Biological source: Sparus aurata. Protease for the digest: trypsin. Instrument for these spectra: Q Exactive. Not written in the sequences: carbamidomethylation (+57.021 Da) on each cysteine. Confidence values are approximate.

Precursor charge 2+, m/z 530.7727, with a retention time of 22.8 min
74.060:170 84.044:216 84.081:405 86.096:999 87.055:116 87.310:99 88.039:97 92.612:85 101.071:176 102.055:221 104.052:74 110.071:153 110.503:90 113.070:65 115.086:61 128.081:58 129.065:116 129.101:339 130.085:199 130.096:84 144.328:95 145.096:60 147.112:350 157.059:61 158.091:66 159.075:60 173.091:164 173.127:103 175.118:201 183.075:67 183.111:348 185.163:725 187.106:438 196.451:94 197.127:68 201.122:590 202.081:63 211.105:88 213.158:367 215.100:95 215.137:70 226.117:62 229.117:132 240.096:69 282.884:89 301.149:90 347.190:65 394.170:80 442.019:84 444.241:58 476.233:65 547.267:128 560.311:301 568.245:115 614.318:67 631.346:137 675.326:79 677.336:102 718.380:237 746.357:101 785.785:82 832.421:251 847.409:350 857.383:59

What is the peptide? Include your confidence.
EVNSASNALR (99%)

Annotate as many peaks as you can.
84.04 [immonium E-H2O]; 86.10 [immonium L/I]; 87.06 [immonium N]; 102.06 [a1]; 158.09 [y1-NH3]; 175.12 [y1]; 201.12 [a2]; 211.11 [b2-H2O]; 229.12 [b2]; 301.15 [int(VNS)]; 560.31 [y5]; 614.32 [y6-NH3]; 631.35 [y6]; 718.38 [y7]; 832.42 [y8]

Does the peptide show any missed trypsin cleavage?
No missed cleavages.

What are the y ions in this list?
y1, y5, y6, y7 and y8.